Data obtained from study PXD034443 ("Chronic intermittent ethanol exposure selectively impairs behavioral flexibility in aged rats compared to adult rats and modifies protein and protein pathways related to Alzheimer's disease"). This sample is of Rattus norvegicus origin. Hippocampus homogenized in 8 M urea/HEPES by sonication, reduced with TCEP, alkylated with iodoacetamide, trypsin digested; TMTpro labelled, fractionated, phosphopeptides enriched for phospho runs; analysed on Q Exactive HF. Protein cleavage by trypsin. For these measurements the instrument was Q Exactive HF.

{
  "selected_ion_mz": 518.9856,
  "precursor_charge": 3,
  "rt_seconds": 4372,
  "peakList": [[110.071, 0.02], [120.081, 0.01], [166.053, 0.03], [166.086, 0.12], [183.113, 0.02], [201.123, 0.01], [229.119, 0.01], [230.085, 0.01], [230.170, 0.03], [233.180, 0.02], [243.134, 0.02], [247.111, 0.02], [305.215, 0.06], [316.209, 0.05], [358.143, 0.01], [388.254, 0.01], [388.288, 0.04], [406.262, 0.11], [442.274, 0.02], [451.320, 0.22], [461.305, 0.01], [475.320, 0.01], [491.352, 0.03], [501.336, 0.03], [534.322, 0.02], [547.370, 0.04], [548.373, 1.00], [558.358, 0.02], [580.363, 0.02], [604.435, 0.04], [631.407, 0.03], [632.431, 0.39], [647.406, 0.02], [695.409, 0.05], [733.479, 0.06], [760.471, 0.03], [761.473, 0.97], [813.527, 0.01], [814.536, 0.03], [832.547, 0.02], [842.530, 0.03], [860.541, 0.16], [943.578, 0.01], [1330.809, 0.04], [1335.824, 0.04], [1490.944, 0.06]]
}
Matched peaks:
451.320  y1
548.373  y2
695.409  y3
406.262  b1
632.431  b3
761.473  b4
860.541  b5
631.407  y3-CH4SO
501.336  b2-H2O
842.530  b5-H2O
943.578  b6-CH4SO
491.352  a2
604.435  a3
733.479  a4
832.547  a5
201.123  int. EV-CO
229.119  int. EV
243.134  int. IE
247.111  int. VM(ox)
305.215  cleaved tag
Ranking:
1. (tmtpro)-TLIEVM(ox)PK(tmtpro), probability 99%
PTMs: a TMTpro tag on the N-terminus, oxidation on M6 and a TMTpro tag on K8
Elemental formula: C58[13C]14H125N11[15N]4O19S
Monoisotopic mass: 1553.9348 Da
Error: +0.1 ppm
Explained intensity: 82%
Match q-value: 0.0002
Source protein: Cytoplasmic FMR1-interacting protein (Cyfip2, A0A0G2JT63)
Taxon: Rattus norvegicus
Precursor neutral mass: 1553.935 Da
Stretches of unproven order: none